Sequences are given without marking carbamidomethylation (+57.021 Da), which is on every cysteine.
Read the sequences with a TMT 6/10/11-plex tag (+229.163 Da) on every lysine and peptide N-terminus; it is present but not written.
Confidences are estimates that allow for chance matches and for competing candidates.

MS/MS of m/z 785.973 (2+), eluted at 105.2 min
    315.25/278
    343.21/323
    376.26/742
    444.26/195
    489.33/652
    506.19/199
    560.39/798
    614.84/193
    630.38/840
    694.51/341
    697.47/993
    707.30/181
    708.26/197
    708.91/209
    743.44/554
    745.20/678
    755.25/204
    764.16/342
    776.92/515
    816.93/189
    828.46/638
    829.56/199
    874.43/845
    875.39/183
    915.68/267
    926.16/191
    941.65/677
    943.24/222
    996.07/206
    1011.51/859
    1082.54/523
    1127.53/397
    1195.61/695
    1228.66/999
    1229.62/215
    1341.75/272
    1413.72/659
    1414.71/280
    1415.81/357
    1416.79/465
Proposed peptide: ITGEIMHALK
ID confidence: near certain, 99%
Other candidates: -
Modified residues: only the fixed ones; Chemical formula: C65[13C]8H125N15[15N]2O18S; Monoisotopic mass: 1569.9318 Da; Bond coverage: 8 of 9; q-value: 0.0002; Species: Homo sapiens
Interpreted peaks:
m/z 315.25: a1
m/z 343.21: b1
m/z 376.26: y1
m/z 444.26: b2
m/z 489.33: y2
m/z 506.19: b7 2+
m/z 560.39: y3
m/z 614.84: y9 2+
m/z 630.38: b4
m/z 697.47: y4
m/z 743.44: b5
m/z 776.92: p-H2O 2+
m/z 828.46: y5
m/z 829.56: y5 M+1
m/z 874.43: b6
m/z 875.39: b6 M+1
m/z 941.65: y6
m/z 1011.51: b7
m/z 1082.54: b8
m/z 1127.53: y8
m/z 1195.61: b9
m/z 1228.66: y9
m/z 1229.62: y9 M+1

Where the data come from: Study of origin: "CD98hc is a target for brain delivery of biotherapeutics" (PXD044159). Sample origin: Homo sapiens. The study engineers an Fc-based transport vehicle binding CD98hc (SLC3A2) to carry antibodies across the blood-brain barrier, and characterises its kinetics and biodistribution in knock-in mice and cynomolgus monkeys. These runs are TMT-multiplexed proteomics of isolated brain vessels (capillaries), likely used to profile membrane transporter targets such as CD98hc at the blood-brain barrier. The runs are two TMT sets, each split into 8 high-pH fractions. Digestion protease: trypsin. Instrument: Orbitrap Fusion; fragmentation: CID. Expect fragment mass errors of up to 0.5 m/z.